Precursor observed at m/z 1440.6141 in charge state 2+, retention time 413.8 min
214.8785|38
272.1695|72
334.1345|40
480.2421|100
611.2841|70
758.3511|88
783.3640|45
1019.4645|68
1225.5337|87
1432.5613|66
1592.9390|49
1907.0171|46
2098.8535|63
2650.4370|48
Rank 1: STAGDTHLGGEDFDNNMVNFFMGEFK [about even, 60%]; or another sequence or form [about even, 40%]
Precursor neutral mass: 2879.214 Da
Annotated peaks: y4 = 480.2421 | y5 = 611.2841 | y6 = 758.3511 | b8 = 783.3640 | y8 = 1019.4645

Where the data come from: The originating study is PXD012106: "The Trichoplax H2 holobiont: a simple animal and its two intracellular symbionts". Sample from Trichoplax sp. H2. Enzyme used for proteolysis: trypsin. MS/MS on Q Exactive, fragmentation by HCD.